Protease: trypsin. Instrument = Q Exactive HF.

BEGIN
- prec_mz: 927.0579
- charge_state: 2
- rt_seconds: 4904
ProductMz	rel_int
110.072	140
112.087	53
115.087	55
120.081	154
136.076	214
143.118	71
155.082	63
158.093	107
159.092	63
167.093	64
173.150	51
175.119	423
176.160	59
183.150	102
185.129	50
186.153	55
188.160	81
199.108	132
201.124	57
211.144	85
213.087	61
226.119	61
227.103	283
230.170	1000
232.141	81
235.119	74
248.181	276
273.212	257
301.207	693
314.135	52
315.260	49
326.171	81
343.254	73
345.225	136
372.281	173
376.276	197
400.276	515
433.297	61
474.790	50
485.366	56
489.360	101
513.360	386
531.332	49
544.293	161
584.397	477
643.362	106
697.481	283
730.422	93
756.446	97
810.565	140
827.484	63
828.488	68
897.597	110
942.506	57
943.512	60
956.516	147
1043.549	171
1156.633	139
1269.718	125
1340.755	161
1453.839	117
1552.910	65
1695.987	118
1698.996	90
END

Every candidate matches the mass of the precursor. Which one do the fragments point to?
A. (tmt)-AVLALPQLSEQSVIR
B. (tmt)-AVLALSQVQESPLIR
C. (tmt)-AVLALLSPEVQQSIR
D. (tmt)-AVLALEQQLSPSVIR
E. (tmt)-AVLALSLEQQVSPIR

Candidate C.

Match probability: 0.99
Fragment matches: 112.087 is imm R-NH3 | 158.093 is y1-NH3 | 175.119 is y1 | 185.129 is int(LA) | 199.108 is int(PE-CO) | 201.124 is int(LS) | 227.103 is int(PE) | 230.170 is cleaved tag | 273.212 is a1 | 301.207 is b1 | 314.135 is int(SPE) | 326.171 is int(PEV) | 372.281 is a2 | 400.276 is b2 | 485.366 is a3 | 513.360 is b3 | 584.397 is b4 | 697.481 is b5 | 730.422 is y6 | 810.565 is b6 | 897.597 is b7 | 956.516 is y8 | 1043.549 is y9 | 1156.633 is y10 | 1269.718 is y11 | 1340.755 is y12 | 1453.839 is y13 | 1552.910 is y14